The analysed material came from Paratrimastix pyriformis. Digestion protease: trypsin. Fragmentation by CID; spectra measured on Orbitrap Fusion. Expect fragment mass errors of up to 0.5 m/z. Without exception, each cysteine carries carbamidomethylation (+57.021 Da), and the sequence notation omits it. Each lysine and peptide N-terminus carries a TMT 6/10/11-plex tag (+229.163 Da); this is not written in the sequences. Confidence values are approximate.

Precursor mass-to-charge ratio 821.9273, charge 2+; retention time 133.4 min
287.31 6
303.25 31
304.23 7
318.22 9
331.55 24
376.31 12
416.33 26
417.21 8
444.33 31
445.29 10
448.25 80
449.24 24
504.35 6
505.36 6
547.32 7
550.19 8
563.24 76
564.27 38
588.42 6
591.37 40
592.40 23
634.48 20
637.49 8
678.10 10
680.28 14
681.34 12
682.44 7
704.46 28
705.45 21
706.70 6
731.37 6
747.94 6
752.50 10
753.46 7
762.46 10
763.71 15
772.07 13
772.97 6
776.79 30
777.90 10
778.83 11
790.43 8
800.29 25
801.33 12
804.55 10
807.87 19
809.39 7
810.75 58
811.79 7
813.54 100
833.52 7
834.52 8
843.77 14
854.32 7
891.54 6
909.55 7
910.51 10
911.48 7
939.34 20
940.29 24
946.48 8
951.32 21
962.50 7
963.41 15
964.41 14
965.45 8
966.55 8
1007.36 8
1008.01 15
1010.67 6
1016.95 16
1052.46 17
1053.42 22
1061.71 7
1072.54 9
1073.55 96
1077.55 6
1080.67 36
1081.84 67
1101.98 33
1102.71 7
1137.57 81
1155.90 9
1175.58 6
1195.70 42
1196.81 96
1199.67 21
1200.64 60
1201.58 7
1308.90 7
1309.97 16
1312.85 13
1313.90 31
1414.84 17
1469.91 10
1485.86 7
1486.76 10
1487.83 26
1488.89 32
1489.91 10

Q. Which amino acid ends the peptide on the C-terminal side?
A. Residue: arginine (R).

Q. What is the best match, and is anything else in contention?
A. {"TIFINFDDICR": 0.99}

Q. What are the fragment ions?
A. y3 = 448.25, y4 = 563.24, b8 = 1195.70, b3 = 591.37, y4 iso1 = 564.27, b7 = 1080.67, b2 = 444.33, a1 = 303.25, b4 = 704.46, a2 = 416.33, y3 iso1 = 449.24, y9 = 1199.67, y7 = 939.34, y8 = 1052.46, b2 iso1 = 445.29, y2-NH3 = 318.22, a5 = 790.43

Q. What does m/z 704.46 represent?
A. It is b4 at m/z 704.46: the first 4 residues (TIFI), charge 1+.

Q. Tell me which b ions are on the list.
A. b2, b3, b4, b7 and b8.

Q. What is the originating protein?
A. Eukaryotic translation initiation factor 2 subunit beta (PAPYR_1563, A0ABQ8URW9), residues 109 to 119.

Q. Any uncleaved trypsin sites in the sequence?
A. There are none.